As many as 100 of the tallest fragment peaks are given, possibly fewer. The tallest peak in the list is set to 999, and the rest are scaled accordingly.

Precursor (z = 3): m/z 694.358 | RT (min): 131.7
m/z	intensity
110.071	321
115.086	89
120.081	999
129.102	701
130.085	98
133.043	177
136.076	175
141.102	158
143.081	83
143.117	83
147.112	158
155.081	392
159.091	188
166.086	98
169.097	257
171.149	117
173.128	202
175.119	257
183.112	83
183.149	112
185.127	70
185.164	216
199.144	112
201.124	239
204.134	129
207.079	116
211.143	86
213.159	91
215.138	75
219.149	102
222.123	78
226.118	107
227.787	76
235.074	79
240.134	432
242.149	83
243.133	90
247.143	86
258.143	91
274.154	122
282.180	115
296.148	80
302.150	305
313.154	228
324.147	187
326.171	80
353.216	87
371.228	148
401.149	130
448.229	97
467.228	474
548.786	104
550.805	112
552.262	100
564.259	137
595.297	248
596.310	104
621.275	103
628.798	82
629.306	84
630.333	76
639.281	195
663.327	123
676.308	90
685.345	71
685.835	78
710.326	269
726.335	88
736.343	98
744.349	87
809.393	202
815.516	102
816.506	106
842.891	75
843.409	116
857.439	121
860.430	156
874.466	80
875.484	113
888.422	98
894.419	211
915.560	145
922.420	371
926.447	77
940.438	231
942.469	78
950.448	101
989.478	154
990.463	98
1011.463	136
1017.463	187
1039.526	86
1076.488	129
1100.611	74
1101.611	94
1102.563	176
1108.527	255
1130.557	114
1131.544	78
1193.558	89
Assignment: VVLQDFTGIPAMVDFAAMR 0.99
Elemental formula: C94H149N23O26S2; Calculated mass: 2080.0486 Da; Share of listed intensity explained: 25%; Bonds covered: 9 of 18; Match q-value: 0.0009; Protein: Iron-responsive element-binding protein 2 (Ireb2, Q811J3); Position in protein: 86-104; Species: Mus musculus; Neutral mass: 2080.052 Da; Stretches of unproven order: L3-I9, A16-M18
Marked peaks: 120.081 = Imm-F; 922.420 = y8-H2O; 302.150 = int AMV; 710.326 = y6; 175.119 = y1; 1108.527 = y10; 595.297 = y5; 940.438 = y8; 809.393 = y7; 1011.463 = y9; 171.149 = a2; 843.409 = b8-NH3; 282.180 = int IPA; 199.144 = b2; 448.229 = y4; 685.345 = b6-NH3

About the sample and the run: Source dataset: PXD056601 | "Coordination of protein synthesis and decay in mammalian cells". Organism of origin: Mus musculus. The digest was prepared with trypsin. Fragmentation: HCD; instrument: Orbitrap Exploris 480.